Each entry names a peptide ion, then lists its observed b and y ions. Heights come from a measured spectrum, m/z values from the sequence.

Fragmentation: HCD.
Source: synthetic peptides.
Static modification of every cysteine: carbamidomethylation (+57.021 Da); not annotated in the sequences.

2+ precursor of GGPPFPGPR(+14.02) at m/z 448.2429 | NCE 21
212.103	7	b(3)+
286.187	3	y(2)+
309.156	2	b(4)+
343.209	1	y(3)+
391.221	100	y(7)++
419.732	1	y(8)++
440.262	17	y(4)+
456.224	9	b(5)+
587.330	4	y(5)+
684.383	30	y(6)+

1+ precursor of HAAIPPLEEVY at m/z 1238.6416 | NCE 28
209.103	2	b(2)+
280.140	5	b(3)+
393.224	10	b(4)+
490.277	2	b(5)+
700.414	2	b(7)+
749.372	2	y(6)+
829.457	3	b(8)+
846.424	100	y(7)+
958.499	3	b(9)+
959.508	3	y(8)+
1057.568	6	b(10)+

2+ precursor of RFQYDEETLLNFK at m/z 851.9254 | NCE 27
147.113	32	y(1)+
294.181	62	y(2)+
408.224	64	y(3)+
484.709	5	b(7)++
521.308	31	y(4)+
535.233	19	b(8)++
591.775	18	b(9)++
634.392	7	y(5)+
648.317	16	b(10)++
705.338	6	b(11)++
710.326	47	b(5)+
735.440	9	y(6)+
778.873	30	b(12)++
839.368	15	b(6)+
864.483	5	y(7)+
968.411	28	b(7)+
993.525	19	y(8)+
1069.458	46	b(8)+
1182.543	83	b(9)+
1295.627	100	b(10)+
1409.670	71	b(11)+
1556.738	26	b(12)+

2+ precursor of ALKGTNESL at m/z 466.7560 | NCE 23
132.102	89	y(1)+
185.128	32	b(2)+
219.134	100	y(2)+
357.693	39	b(7)++
401.209	46	b(8)++
471.293	14	b(5)+
585.336	14	b(6)+
714.378	100	b(7)+
748.384	71	y(7)+
801.410	89	b(8)+

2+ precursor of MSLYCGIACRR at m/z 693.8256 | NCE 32
175.119	100	y(1)+
219.080	74	b(2)+
332.164	70	b(3)+
446.716	21	y(7)++
528.247	42	y(8)++
584.789	45	y(9)++
628.305	46	y(10)++
732.393	26	y(6)+
892.424	34	y(7)+
1055.487	18	y(8)+
1212.532	29	b(10)+

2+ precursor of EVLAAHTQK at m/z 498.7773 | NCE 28
147.113	13	y(1)+
229.118	54	b(2)+
275.171	3	y(2)+
292.661	4	y(5)++
328.180	20	y(6)++
342.202	11	b(3)+
376.219	18	y(3)+
384.722	62	y(7)++
434.256	8	y(8)++
513.278	25	y(4)+
584.315	48	y(5)+
655.352	90	y(6)+
768.436	100	y(7)+
850.442	4	b(8)+
867.505	3	y(8)+

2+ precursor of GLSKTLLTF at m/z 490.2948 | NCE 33
166.086	100	y(1)+
171.113	14	b(2)+
267.134	64	y(2)+
487.287	10	b(5)+
600.372	35	b(6)+
713.456	30	b(7)+
809.477	21	y(7)+
814.503	11	b(8)+

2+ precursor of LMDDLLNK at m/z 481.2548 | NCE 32
147.113	8	y(1)+
245.132	12	b(2)+
261.156	52	y(2)+
360.159	3	b(3)+
374.240	21	y(3)+
424.713	2	y(7)++
475.186	13	b(4)+
487.324	19	y(4)+
588.270	5	b(5)+
602.351	17	y(5)+
701.354	1	b(6)+
717.378	100	y(6)+
848.418	58	y(7)+

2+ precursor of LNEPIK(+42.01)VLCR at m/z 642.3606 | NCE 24
175.119	5	y(1)+
228.134	36	b(2)+
335.150	13	y(2)+
357.177	37	b(3)+
415.749	3	y(6)++
448.234	19	y(3)+
454.230	2	b(4)+
464.276	67	y(7)++
528.797	17	y(8)++
547.302	19	y(4)+
567.314	3	b(5)+
585.819	9	y(9)++
717.408	17	y(5)+
737.419	4	b(6)+
830.492	8	y(6)+
836.488	5	b(7)+
927.544	100	y(7)+
949.572	3	b(8)+
1056.587	25	y(8)+
1109.602	2	b(9)+
1170.630	2	y(9)+

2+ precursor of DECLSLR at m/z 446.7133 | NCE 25
175.119	8	y(1)+
245.077	27	b(2)+
288.203	7	y(2)+
324.679	29	y(5)++
375.235	52	y(3)+
389.200	1	y(6)++
405.107	19	b(3)+
488.319	51	y(4)+
518.192	2	b(4)+
648.350	100	y(5)+
777.392	2	y(6)+

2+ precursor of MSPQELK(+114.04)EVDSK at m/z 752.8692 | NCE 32
147.113	5	y(1)+
219.080	6	b(2)+
234.145	26	y(2)+
349.172	10	y(3)+
448.240	7	y(4)+
573.234	2	b(5)+
577.283	13	y(5)+
595.307	3	y(9)++
643.833	100	y(10)++
687.349	9	y(11)++
819.421	16	y(6)+
932.505	15	y(7)+
1061.547	28	y(8)+
1189.606	7	y(9)+
1286.659	12	y(10)+
1373.691	2	y(11)+

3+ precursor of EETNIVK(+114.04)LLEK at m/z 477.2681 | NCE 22
147.113	10	y(1)+
251.665	2	y(4)++
259.092	4	b(2)+
276.155	15	y(2)+
372.734	100	y(5)++
389.239	34	y(3)+
422.269	66	y(6)++
474.183	5	b(4)+
478.811	21	y(7)++
502.324	51	y(4)+
535.832	14	y(8)++
586.356	35	y(9)++
587.267	17	b(5)+
650.877	2	y(10)++
686.336	4	b(6)+
744.461	33	y(5)+
843.530	10	y(6)+
956.614	1	y(7)+

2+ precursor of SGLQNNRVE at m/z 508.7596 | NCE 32
145.061	8	b(2)+
148.060	11	y(1)+
247.129	6	y(2)+
258.145	19	b(3)+
380.191	7	y(6)++
385.699	5	b(7)++
386.203	7	b(4)+
403.230	10	y(3)+
436.733	4	y(7)++
500.246	10	b(5)+
517.273	27	y(4)+
614.289	10	b(6)+
631.316	100	y(5)+
759.374	97	y(6)+
770.390	12	b(7)+
872.458	8	y(7)+
929.480	6	y(8)+

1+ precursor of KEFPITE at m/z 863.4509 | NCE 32
148.060	2	y(1)+
249.108	45	y(2)+
258.145	8	b(2)+
362.192	5	y(3)+
405.213	50	b(3)+
459.245	100	y(4)+
502.266	8	b(4)+
606.313	42	y(5)+
615.350	20	b(5)+
716.398	12	b(6)+